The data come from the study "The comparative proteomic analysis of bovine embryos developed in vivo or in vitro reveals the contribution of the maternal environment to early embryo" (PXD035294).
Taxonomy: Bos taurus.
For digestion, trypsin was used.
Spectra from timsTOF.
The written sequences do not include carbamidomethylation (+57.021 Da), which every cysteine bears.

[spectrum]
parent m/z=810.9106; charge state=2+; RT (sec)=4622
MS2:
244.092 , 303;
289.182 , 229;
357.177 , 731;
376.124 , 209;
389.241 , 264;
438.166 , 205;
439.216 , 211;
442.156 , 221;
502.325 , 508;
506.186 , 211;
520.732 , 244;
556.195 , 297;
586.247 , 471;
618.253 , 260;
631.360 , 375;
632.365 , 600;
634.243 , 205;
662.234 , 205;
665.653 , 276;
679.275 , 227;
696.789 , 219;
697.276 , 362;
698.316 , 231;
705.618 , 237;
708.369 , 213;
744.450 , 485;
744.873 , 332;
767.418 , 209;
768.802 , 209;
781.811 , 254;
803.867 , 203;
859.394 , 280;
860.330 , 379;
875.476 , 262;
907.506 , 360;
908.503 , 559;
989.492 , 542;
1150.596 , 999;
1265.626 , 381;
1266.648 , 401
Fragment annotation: 389.241 y3 +LEK | 502.325 y4 +L | 631.360 y5 +E | 744.450 y6 +L | 907.506 y7 +Y | 1150.596 y9 +DQ | 244.092 b2 +DQ | 357.177 b3 +L | 586.247 b5 +ND | 744.873 y12-NH3^2 | 697.276 b6-NH3 | 860.330 b7-NH3
Peptide call: DQLNDQYLELLEK
Assignment confidence: confident
Mods: none | Chemical formula: C71H113N17O26 | Calculated mass: 1619.8043 Da | Matched intensity: 42% | Bond coverage: 9 of 12 | Stretches of unproven order: D1-Q2, L11-K13